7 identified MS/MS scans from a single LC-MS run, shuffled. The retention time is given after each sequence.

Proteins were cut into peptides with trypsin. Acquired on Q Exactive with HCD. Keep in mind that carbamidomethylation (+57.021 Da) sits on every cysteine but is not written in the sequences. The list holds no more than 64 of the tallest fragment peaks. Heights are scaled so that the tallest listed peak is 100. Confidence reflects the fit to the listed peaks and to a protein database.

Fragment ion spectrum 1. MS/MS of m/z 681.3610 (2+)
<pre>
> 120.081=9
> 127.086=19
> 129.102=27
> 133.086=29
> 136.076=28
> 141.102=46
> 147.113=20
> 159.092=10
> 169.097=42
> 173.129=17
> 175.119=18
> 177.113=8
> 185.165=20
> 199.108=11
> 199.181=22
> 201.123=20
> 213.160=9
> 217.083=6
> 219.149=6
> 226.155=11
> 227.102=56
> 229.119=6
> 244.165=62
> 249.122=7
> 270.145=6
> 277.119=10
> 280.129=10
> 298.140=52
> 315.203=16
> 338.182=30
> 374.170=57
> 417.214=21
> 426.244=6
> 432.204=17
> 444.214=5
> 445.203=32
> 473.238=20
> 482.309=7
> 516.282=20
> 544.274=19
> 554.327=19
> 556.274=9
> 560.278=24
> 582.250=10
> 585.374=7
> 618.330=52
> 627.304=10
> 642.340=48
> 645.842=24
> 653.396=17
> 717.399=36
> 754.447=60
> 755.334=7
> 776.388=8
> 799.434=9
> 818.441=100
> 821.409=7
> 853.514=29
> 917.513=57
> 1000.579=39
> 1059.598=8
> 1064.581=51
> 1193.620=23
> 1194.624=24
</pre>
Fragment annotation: 818.441 -> y8; 244.165 -> y2; 754.447 -> y8-CH4SO; 917.513 -> y9; 374.170 -> internal PEF; 227.102 -> internal PE; 618.330 -> y6; 298.140 -> b3; 1064.581 -> y10; 141.102 -> a2; 169.097 -> b2; 1000.579 -> y10-CH4SO; 717.399 -> y7; 445.203 -> b4; 853.514 -> y9-CH4SO; 129.102 -> y1-H2O; 1194.624 -> y11 M+1; 645.842 -> y12^2; 1193.620 -> y11; 417.214 -> a4; 201.123 -> internal VT; 147.113 -> y1; 516.282 -> a5; 473.238 -> internal PEFV; 544.274 -> b5; 554.327 -> y6-CH4SO; 173.129 -> internal VT-CO; 653.396 -> y7-CH4SO; 315.203 -> y3; 199.108 -> internal PE-CO; 226.155 -> y2-H2O; 277.119 -> internal EF; 280.129 -> b3-H2O; 120.081 -> F immonium; 249.122 -> internal EF-CO; 270.145 -> a3
Potential peptides:
#1 APEFVTVGM(ox)VAPK [almost certain]
RT (min): 50.3

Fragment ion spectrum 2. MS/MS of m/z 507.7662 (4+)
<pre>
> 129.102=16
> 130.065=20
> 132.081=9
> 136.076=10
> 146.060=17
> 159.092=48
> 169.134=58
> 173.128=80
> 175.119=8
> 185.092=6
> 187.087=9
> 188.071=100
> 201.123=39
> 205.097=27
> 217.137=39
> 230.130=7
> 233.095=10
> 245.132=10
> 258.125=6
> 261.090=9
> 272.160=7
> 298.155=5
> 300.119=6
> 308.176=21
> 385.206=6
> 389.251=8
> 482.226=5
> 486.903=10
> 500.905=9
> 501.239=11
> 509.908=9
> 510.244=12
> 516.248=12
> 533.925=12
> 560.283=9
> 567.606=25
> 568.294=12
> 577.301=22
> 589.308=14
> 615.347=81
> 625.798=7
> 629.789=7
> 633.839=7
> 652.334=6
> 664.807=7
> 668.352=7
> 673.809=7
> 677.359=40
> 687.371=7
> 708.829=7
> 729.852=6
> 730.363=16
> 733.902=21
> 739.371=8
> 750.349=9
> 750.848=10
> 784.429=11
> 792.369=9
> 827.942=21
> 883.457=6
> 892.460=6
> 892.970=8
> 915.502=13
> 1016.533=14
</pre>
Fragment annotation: 615.347 -> y5; 677.359 -> y12^2; 217.137 -> a2; 577.301 -> y10^2; 827.942 -> y15^2; 308.176 -> y5^2; 733.902 -> y13^2; 1016.533 -> y9; 568.294 -> y10-H2O^2; 784.429 -> y14^2; 245.132 -> b2; 389.251 -> y3; 175.119 -> y1; 892.970 -> y16^2 M+1; 633.839 -> y11^2; 668.352 -> y12-H2O^2; 892.460 -> y16^2; 883.457 -> y16-H2O^2; 385.206 -> y10^3
Potential peptides:
#1 LMESTLSLHTGKDPETIR [almost certain]
RT (min): 47.8

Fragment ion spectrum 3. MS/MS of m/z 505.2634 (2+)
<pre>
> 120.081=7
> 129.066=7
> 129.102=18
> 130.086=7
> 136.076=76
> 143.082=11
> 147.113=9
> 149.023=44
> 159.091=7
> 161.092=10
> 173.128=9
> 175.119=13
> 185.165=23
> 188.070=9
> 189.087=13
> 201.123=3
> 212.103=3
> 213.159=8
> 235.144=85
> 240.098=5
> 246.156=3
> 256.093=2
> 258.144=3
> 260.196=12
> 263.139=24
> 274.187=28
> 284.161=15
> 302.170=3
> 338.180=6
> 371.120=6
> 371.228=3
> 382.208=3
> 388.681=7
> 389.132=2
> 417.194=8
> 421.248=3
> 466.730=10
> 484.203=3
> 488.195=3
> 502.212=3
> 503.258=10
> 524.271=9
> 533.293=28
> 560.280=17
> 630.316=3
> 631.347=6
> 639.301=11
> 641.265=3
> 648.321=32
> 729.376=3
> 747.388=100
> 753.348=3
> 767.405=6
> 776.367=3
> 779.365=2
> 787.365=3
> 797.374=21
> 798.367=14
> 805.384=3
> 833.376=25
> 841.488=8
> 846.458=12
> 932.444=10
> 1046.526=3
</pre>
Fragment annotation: 747.388 -> y7; 235.144 -> a2; 136.076 -> Y immonium; 648.321 -> y6; 533.293 -> y5; 263.139 -> b2; 129.102 -> y1-H2O; 260.196 -> y2; 846.458 -> y8; 147.113 -> y1; 130.086 -> y1-NH3; 729.376 -> y7-H2O; 258.144 -> y5-H2O^2; 371.228 -> y3-H2O; 389.132 -> internal DGSE
Potential peptides:
#1 YVVDGSELK [almost certain]
RT (min): 37.2

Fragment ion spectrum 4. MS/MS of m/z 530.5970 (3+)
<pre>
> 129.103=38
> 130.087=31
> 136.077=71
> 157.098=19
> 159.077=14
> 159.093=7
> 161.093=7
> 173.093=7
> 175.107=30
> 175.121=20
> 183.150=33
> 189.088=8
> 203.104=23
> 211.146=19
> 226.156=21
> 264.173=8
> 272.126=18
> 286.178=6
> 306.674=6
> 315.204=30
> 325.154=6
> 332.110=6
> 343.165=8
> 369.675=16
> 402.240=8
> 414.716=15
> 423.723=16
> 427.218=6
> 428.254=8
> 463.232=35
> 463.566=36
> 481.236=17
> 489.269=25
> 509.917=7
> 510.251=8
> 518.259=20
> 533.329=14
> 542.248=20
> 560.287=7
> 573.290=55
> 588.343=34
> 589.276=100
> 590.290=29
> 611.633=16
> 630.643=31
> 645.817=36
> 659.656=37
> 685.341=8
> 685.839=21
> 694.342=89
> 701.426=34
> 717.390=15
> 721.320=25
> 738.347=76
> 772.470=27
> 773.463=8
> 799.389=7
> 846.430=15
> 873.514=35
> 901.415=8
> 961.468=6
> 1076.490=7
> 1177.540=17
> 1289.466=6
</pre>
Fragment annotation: 589.276 -> y10^2; 694.342 -> y12^2; 463.566 -> y12^3 M+1; 645.817 -> y11^2; 463.232 -> y12^3; 175.107 -> a2; 203.104 -> b2; 685.839 -> y12-NH3^2; 175.121 -> y1; 518.259 -> y4; 542.248 -> internal PLTDD; 1177.540 -> y10; 481.236 -> y8^2; 423.723 -> y7^2; 846.430 -> y7; 414.716 -> y7-H2O^2; 717.390 -> y6; 685.341 -> y12-H2O^2; 428.254 -> internal KAEV; 1076.490 -> y9; 961.468 -> y8; 332.110 -> internal TDD; 427.218 -> internal PLTD
Potential peptides:
#1 TTPLTDDEKAEVDR [highly likely]
RT (min): 31.0

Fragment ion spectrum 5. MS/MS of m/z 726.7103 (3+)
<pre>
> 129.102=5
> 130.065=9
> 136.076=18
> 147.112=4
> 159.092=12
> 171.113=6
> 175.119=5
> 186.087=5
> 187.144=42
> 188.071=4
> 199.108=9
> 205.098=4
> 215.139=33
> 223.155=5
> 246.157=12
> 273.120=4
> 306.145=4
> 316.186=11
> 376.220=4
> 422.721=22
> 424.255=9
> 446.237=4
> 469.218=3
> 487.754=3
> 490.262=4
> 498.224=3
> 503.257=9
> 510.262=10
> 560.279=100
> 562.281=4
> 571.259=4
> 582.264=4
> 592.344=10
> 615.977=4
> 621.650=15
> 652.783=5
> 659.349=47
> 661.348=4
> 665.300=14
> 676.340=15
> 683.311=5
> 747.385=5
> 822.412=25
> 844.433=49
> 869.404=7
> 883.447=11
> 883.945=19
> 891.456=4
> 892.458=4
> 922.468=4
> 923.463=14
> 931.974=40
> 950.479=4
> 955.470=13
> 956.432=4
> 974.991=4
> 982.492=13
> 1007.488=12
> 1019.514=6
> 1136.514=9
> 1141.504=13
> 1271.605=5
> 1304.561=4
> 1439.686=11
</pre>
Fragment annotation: 844.433 -> y7; 187.144 -> a2; 931.974 -> y17^2; 215.139 -> b2; 422.721 -> y7^2; 883.945 -> y16^2 M+1; 621.650 -> y17^3; 676.340 -> y5; 923.463 -> y17-NH3^2; 955.470 -> y8-NH3; 982.492 -> y18^2; 159.092 -> W immonium; 316.186 -> b3; 1439.686 -> y13; 883.447 -> y16^2; 592.344 -> internal PPTKPA; 424.255 -> internal PPTK; 199.108 -> internal TP; 171.113 -> internal TP-CO; 1271.605 -> y11; 747.385 -> y6; 129.102 -> y1-H2O; 490.262 -> y4; 376.220 -> y3; 147.112 -> y1; 469.218 -> internal PAWN
Potential peptides:
#1 TITPPTKPAPSDQPAWNTQK [almost certain]
RT (min): 39.9

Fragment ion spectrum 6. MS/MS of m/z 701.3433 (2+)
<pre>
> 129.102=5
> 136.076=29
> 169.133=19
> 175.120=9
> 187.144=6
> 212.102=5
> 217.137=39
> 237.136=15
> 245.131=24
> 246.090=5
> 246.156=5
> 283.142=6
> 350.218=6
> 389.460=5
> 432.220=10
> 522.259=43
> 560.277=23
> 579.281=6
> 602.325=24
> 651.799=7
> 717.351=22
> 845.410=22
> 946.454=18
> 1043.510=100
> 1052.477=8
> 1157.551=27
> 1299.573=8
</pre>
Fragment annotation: 1043.510 -> y9; 522.259 -> y9^2; 217.137 -> a2; 1157.551 -> y10; 602.325 -> y5; 245.131 -> b2; 845.410 -> y7; 717.351 -> y6; 946.454 -> y8; 432.220 -> y3; 175.120 -> y1; 579.281 -> y10^2; 212.102 -> internal NP; 246.090 -> internal MN
Potential peptides:
#1 IMNPTQDAVEQR [almost certain]
RT (min): 35.7

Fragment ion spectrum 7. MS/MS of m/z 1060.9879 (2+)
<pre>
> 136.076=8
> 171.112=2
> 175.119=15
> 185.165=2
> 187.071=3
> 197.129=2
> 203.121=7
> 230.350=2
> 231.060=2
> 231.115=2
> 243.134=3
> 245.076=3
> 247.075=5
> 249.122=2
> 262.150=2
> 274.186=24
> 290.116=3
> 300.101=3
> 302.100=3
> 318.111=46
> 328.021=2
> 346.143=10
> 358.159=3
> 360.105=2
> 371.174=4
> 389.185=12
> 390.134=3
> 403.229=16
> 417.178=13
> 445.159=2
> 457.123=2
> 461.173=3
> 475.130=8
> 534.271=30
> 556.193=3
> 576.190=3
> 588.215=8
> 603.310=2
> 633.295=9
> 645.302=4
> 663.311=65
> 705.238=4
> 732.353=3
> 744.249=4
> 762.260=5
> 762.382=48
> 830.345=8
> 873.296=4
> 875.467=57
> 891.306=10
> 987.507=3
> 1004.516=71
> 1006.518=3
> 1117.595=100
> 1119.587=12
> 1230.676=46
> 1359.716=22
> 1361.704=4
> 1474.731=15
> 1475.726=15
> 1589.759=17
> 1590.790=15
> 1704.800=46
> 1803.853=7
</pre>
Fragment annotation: 1117.595 -> y9; 1004.516 -> y8; 663.311 -> y5; 875.467 -> y7; 762.382 -> y6; 1704.800 -> y14; 1230.676 -> y10; 318.111 -> b3; 534.271 -> y4; 274.186 -> y2; 1359.716 -> y11; 1589.759 -> y13; 403.229 -> y3; 175.119 -> y1; 1475.726 -> y12 M+1; 1474.731 -> y12; 417.178 -> b4; 389.185 -> a4; 891.306 -> b8; 346.143 -> internal DMV; 475.130 -> internal DDDE; 203.121 -> internal MV-CO; 1803.853 -> y15; 762.260 -> b7; 247.075 -> internal DM; 645.302 -> y5-H2O; 873.296 -> b8-H2O; 744.249 -> b7-H2O; 358.159 -> internal DEI; 290.116 -> a3; 187.071 -> b2; 300.101 -> b3-H2O; 243.134 -> internal EI; 461.173 -> internal DMVD; 390.134 -> internal EME; 245.076 -> internal DE; 445.159 -> internal VDDD; 231.060 -> internal DD; 360.105 -> internal DDE; 231.115 -> internal MV
Potential peptides:
#1 ADMVDDDEILELVEMEVR [almost certain]
RT (min): 80.9